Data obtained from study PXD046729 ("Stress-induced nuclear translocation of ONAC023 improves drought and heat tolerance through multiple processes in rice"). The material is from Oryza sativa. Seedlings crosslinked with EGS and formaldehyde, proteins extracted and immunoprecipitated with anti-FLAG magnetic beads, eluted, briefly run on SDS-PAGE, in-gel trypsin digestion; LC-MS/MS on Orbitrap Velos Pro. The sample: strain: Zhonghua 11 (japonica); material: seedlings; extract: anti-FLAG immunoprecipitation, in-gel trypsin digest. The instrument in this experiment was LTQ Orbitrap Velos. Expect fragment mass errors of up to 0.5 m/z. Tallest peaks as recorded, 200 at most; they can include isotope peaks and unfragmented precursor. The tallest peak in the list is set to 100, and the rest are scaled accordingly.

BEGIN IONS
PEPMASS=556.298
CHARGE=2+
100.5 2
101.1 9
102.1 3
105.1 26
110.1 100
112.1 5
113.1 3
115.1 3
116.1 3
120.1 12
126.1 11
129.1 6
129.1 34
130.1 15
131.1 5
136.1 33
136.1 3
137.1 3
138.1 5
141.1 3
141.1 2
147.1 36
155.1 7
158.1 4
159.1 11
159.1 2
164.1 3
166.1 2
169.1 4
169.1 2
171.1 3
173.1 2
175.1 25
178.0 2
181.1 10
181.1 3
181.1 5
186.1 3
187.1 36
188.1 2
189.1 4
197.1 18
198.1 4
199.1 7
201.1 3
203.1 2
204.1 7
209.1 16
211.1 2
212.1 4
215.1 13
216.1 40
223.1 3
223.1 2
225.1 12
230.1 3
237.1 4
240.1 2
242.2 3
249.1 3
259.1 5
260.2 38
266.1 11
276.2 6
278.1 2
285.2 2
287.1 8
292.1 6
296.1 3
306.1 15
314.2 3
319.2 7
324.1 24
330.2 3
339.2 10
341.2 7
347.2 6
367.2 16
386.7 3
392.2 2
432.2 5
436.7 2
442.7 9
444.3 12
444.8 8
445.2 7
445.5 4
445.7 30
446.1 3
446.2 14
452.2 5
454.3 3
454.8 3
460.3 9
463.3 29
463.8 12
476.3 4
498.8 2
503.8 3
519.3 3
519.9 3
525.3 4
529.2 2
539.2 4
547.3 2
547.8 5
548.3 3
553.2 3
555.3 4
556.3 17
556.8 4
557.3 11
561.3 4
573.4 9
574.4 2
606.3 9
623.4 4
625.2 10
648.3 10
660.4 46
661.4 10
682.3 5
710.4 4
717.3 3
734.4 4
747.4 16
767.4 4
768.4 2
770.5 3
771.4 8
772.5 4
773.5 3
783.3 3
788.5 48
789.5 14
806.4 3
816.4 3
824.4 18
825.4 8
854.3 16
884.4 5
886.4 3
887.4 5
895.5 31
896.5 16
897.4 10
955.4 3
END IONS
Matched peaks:
129.1,a1 or y1-H2O
147.1,y1
242.2,y2-H2O
260.2,y2
296.1,a2
306.1,b2-H2O
324.1,b2
347.2,y3
452.2,b3
460.3,y4
553.2,b4
660.4,y6
661.4,y6 13C
747.4,b6-H2O
770.5,y7-H2O
771.4,y7-NH3
772.5,y7-NH3 13C
788.5,y7
789.5,y7 13C
824.4,a7
955.4,y8
Best candidate: RS[Phospho]QTVLSLK (98%)
Molecular formula: C44H83N14O17P | Monoisotopic mass: 1110.5798 Da | Explained intensity: 26% | Bonds covered: 8 of 8 | Neutral mass: 1110.581 Da